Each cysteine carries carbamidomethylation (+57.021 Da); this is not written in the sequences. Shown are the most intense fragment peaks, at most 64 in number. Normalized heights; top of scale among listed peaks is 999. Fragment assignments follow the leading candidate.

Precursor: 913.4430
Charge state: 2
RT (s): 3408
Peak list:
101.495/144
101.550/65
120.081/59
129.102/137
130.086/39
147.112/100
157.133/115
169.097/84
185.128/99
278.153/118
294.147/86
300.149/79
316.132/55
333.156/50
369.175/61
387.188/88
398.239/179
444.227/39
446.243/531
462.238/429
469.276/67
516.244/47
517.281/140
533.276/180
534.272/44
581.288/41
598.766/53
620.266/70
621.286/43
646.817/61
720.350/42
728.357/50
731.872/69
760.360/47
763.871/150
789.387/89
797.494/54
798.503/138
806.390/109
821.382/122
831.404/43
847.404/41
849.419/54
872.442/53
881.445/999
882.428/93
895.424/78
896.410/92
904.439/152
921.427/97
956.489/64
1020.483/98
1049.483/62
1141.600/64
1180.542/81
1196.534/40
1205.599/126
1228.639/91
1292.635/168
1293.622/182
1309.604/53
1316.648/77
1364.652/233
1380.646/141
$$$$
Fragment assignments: 120.081: imm F | 129.102: y1-H2O | 130.086: y1-NH3 | 147.112: y1 | 157.133: a2 | 169.097: AP internal | 185.128: b2 | 278.153: y2 | 369.175: b4-H2O | 387.188: b4 | 446.243: y4 | 516.244: b5-H2O | 517.281: y5 | 598.766: b11^2 | 621.286: b6 | 646.817: y12^2 | 720.350: y13^2 | 731.872: y14-CH4SO^2 | 763.871: y14^2 | 789.387: b8-NH3 | 821.382: y15^2 | 881.445: parent-CH4SO^2 | 904.439: parent-H2O^2 | 921.427: b9 | 956.489: y9-CH4SO | 1020.483: y9 | 1049.483: b10 | 1141.600: y11-CH4SO | 1196.534: b11 | 1205.599: y11 | 1228.639: y12-CH4SO | 1292.635: y12 | 1309.604: b12 | 1316.648: b13-CH4SO | 1380.646: b13
Putative IDs:
- ALDSFSGKDQM(ox)IAPAMK (confidence 0.80)
- ALDSFSGKDQMIAPAM(ox)K (confidence 0.20)

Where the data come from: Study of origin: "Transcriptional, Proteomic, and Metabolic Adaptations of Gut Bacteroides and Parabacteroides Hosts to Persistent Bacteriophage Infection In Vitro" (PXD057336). Protease used: trypsin. Setup: Orbitrap Exploris 480, HCD.